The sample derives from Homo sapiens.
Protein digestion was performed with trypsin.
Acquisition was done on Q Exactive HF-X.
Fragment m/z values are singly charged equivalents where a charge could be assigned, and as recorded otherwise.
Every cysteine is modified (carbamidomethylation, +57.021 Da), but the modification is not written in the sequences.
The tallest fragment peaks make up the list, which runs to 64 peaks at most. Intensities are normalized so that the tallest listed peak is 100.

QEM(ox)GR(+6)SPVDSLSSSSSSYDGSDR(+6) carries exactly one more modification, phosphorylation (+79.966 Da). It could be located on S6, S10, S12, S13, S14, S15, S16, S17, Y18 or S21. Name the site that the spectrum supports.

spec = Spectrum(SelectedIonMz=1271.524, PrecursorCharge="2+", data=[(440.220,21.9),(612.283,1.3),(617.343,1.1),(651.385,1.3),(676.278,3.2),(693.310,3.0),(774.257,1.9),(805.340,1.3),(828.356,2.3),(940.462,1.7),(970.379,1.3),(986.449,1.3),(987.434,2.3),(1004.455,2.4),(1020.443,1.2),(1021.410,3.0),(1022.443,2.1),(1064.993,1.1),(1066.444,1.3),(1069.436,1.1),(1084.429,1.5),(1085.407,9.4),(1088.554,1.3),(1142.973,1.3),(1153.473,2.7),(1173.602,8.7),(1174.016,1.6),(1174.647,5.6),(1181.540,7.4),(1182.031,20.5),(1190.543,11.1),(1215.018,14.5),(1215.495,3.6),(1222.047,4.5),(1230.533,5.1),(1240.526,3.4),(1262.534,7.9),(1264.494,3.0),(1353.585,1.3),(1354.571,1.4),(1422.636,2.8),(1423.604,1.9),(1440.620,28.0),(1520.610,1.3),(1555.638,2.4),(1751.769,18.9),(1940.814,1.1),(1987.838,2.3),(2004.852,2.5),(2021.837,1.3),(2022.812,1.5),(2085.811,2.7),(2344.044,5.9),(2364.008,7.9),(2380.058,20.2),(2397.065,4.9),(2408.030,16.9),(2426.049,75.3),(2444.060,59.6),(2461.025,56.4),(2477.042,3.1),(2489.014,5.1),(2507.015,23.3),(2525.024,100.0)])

The position is S6, as in QEM(ox)GR(+6)S(ph)PVDSLSSSSSSYDGSDR(+6). y14 at 1440.620, y15 at 1555.638 and y17 at 1751.769 can be explained by S6 but not by S10. With the modification on S6 there is a fit to y12 at 1240.526, y14 at 1440.620 and y17 at 1751.769; with it on S12 there is not. y12 at 1240.526, y14 at 1440.620 and y17 at 1751.769 will fit S6 but will not fit S13.

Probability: 0.99
Ion assignments:
y14	1440.620
y4	440.220
y17	1751.769
b9-17	1085.407
prec-18^2	1262.534
y12	1240.526
b6-98	693.310
y14-18	1422.636
y11	1153.473
b19-17	2085.811
b19-98	2004.852
y15	1555.638
b9-98	1004.455
b18	1987.838
b6-17	774.257
y14-17	1423.604
b9-18	1084.429
y10	1066.444
y7	805.340
b8-17	970.379
y21^2	1142.973
y13	1353.585